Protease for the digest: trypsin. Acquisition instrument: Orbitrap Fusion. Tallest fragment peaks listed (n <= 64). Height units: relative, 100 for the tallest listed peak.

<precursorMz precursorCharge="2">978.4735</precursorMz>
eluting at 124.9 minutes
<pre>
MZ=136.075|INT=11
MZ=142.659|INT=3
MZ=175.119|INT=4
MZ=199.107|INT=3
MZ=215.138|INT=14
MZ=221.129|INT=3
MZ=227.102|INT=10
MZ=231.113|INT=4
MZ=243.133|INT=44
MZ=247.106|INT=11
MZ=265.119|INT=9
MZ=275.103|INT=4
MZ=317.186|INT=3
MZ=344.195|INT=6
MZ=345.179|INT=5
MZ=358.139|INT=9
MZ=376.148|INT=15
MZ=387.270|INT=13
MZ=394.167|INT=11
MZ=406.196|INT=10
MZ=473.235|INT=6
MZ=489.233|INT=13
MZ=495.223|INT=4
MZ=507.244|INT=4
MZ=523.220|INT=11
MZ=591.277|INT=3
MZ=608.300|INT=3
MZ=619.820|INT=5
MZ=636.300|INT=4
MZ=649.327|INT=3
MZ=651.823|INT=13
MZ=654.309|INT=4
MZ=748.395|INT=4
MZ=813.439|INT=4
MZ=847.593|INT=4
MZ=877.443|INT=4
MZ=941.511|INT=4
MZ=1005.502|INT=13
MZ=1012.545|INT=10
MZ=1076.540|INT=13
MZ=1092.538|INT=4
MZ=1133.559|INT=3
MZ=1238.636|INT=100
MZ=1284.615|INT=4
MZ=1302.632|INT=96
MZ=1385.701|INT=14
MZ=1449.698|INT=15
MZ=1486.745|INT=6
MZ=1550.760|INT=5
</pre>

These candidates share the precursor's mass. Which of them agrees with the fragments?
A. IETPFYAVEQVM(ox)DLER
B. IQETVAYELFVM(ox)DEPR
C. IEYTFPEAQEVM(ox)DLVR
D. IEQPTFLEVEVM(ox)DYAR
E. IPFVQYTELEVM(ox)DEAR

IEYTFPEAQEVM(ox)DLVR, option C. Per candidate, the matched b and y ions number 2 for A, 1 for B, 15 for C, 2 for D and 2 for E.

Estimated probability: 0.99
Interpreted peaks: [(136.075, "immonium Y"), (175.119, "y1"), (199.107, "int PE-CO"), (215.138, "a2"), (227.102, "int PE"), (243.133, "b2"), (247.106, "int YT-H2O"), (265.119, "int YT"), (387.270, "y3"), (406.196, "b3"), (489.233, "b4-H2O"), (507.244, "b4"), (619.820, "y11-CH4SO²⁺"), (636.300, "b5-H2O"), (649.327, "y5"), (651.823, "y11²⁺"), (654.309, "b5"), (748.395, "y6"), (813.439, "y7-CH4SO"), (877.443, "y7"), (1005.502, "y8"), (1012.545, "y9-CH4SO"), (1076.540, "y9"), (1238.636, "y11-CH4SO"), (1284.615, "y11-H2O"), (1302.632, "y11"), (1385.701, "y12-CH4SO"), (1449.698, "y12"), (1486.745, "y13-CH4SO"), (1550.760, "y13")]